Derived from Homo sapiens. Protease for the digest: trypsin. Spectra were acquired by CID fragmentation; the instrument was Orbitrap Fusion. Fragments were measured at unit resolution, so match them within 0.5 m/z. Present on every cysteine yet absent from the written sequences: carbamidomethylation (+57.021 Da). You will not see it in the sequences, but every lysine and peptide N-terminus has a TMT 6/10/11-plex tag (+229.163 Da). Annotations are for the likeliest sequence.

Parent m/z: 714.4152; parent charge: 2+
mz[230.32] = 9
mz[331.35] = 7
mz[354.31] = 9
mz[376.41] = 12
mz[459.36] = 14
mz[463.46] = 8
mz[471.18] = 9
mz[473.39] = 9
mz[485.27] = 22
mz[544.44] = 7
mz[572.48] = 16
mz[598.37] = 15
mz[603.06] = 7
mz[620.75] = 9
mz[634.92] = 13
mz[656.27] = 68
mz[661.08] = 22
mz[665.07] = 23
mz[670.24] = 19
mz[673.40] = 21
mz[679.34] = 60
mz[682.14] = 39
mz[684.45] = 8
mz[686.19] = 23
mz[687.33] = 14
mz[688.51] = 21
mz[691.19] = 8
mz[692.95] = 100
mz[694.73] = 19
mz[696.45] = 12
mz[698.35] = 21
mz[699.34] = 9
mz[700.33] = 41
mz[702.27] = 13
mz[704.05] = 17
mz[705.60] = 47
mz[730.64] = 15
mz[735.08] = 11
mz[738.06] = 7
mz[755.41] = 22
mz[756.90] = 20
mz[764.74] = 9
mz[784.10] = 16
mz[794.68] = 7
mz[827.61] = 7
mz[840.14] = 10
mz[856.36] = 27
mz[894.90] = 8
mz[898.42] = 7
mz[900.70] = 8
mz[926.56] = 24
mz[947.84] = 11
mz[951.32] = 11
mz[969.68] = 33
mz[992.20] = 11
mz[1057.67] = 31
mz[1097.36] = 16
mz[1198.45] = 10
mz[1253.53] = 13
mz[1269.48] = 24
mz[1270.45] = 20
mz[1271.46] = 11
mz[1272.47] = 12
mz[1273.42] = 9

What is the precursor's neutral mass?
1426.816 Da, from (m/z − 1.00728) × 2.

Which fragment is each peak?
698.35 -> y6, 755.41 -> y7 +G, 856.36 -> y8 +T, 969.68 -> y9 +L, 1097.36 -> y10 +Q, 331.35 -> b1 +T, 459.36 -> b2 +Q, 572.48 -> b3 +L, 673.40 -> b4 +T, 827.61 -> b6 +GP, 926.56 -> b7 +V, 1057.67 -> b8 +M, 1253.53 -> b10 +PV, 656.27 -> b4-NH3, 544.44 -> a3, 898.42 -> a7, 485.27 -> y4-NH3 or y9++, 705.60 -> p-H2O++, 699.34 -> y6 13C

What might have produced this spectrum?
TQLTGPVMPVR
Confidence: 99%
Also possible: none found